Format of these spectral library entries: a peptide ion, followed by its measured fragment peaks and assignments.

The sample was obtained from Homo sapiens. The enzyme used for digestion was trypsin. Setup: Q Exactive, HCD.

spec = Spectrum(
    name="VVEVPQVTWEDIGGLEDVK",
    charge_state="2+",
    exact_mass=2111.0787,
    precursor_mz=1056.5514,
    peaks=[(120.081, 5), (136.076, 5), (138.055, 4), (147.112, 10, "y1"), (171.149, 25, "a2"), (199.144, 43, "b2"), (201.123, 11, "internal VT"), (204.086, 13), (215.139, 11), (216.097, 3), (226.118, 15, "internal PQ"), (229.118, 4, "internal VE"), (244.092, 9), (246.181, 5, "y2"), (325.186, 24, "internal VPQ"), (327.129, 3), (328.186, 100, "b3"), (399.260, 15, "a4"), (425.239, 3, "internal VEVP"), (426.231, 5, "internal PQVT"), (427.255, 19, "b4"), (643.257, 4), (649.301, 24), (650.296, 5), (653.371, 3), (717.375, 19, "y7"), (728.311, 4), (751.423, 9, "b7"), (756.338, 4), (830.448, 12, "y8"), (831.462, 4), (834.907, 4, "y15-NH3(2+)"), (843.419, 45, "y15(2+)"), (857.373, 3), (892.947, 8, "y16(2+)"), (922.882, 23), (945.482, 10, "y9"), (974.421, 5), (999.523, 5), (1015.462, 4), (1043.510, 4), (1049.475, 3), (1054.761, 8), (1058.519, 20), (1074.515, 13, "y10"), (1113.357, 4), (1113.599, 4), (1190.540, 4), (1260.592, 15, "y11"), (1263.606, 5), (1284.680, 10), (1298.657, 16), (1299.129, 12), (1323.071, 4), (1335.518, 3), (1350.679, 4), (1351.695, 5), (1352.719, 7), (1361.656, 30, "y12"), (1440.668, 7), (1460.700, 11, "y13"), (1685.832, 62, "y15"), (1688.802, 4), (1725.881, 3)]
)
Estimated probability: 99%

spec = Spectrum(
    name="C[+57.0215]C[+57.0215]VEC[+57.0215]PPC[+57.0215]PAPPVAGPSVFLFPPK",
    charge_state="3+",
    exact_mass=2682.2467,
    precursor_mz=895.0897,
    peaks=[(115.087, 5), (120.081, 8, "imm(F)"), (129.102, 3, "y1-H2O"), (133.043, 4, "a1"), (136.076, 2), (141.102, 8, "internal PA-CO"), (147.113, 4, "y1"), (169.097, 8, "internal PA"), (169.134, 3), (175.119, 2), (195.113, 2, "internal PP"), (212.139, 12), (227.102, 4), (244.165, 7, "y2"), (258.089, 4, "internal C[+57.0215]P"), (264.133, 5), (266.185, 2), (294.180, 8, "internal PPV"), (321.068, 5, "b2"), (323.208, 3, "y3-H2O"), (327.147, 5), (329.126, 6, "internal C[+57.0215]PA"), (340.191, 2), (341.218, 45, "y3"), (355.143, 13, "internal C[+57.0215]PP"), (365.218, 9, "internal APPV"), (389.146, 2, "internal C[+57.0215]VE"), (403.634, 3), (413.180, 3), (420.136, 6, "b3"), (422.239, 3, "internal PPVAG"), (426.180, 3, "internal PC[+57.0215]PA"), (445.120, 2), (460.674, 11), (469.221, 3), (486.673, 5), (488.286, 4, "y4"), (495.238, 6), (515.174, 2, "internal C[+57.0215]PPC[+57.0215]"), (523.233, 35, "internal PPC[+57.0215]PA"), (532.172, 2), (549.178, 6, "b4"), (566.208, 3), (618.202, 4), (678.390, 5, "y13(2+)"), (678.889, 5, "y13(2+) isotope"), (683.262, 5), (709.209, 18, "b5"), (726.914, 100, "y14(2+)"), (806.266, 5, "b6"), (819.428, 2), (852.468, 2), (965.546, 3), (972.334, 4), (988.027, 7, "y19(2+)"), (1031.591, 4, "y9"), (1063.343, 9, "b8"), (1065.336, 3), (1088.619, 7, "y10"), (1112.614, 8), (1159.647, 6, "y11"), (1231.432, 9, "b10"), (1355.769, 5, "y13"), (1452.824, 12, "y14")]
)
Estimated probability: 99%

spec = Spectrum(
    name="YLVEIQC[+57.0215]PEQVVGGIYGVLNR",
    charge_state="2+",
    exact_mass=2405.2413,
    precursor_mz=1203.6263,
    peaks=[(136.076, 4, "imm(Y)"), (168.066, 5), (175.119, 12, "y1"), (204.087, 8), (229.118, 10, "internal VE"), (249.159, 13, "a2"), (277.154, 33, "b2"), (289.161, 13, "y2"), (342.201, 11, "internal LVE"), (376.225, 15, "b3"), (402.246, 36, "y3"), (406.195, 5), (427.252, 7), (455.285, 5, "internal LVEI"), (477.270, 4, "a4"), (505.264, 47, "b4"), (519.280, 10), (558.336, 27, "y5"), (570.350, 16), (590.350, 14, "a5"), (618.354, 21, "b5"), (630.284, 7), (633.320, 5), (636.303, 5), (721.397, 45, "y6"), (746.410, 15, "b6"), (799.884, 4), (831.393, 14), (832.380, 10), (839.858, 5), (842.875, 5), (843.359, 5), (878.449, 8, "a7"), (891.502, 14, "y8"), (906.440, 26, "b7"), (948.528, 76, "y9"), (1047.598, 46, "y10"), (1049.582, 9), (1083.503, 8), (1140.575, 4), (1145.572, 15), (1146.653, 21, "y11"), (1147.059, 8), (1148.028, 10), (1156.554, 75), (1165.544, 8), (1167.535, 4), (1185.510, 4), (1185.995, 5), (1205.562, 10), (1206.012, 5), (1260.572, 5, "b10"), (1274.694, 8), (1275.703, 9), (1359.658, 10, "b11"), (1500.818, 100, "y14"), (1575.749, 5), (1576.745, 9), (1639.740, 12), (1640.791, 15), (1660.856, 42, "y15"), (1663.779, 10), (1771.859, 4, "y16-NH3"), (1788.906, 26, "y16")]
)
Estimated probability: 99%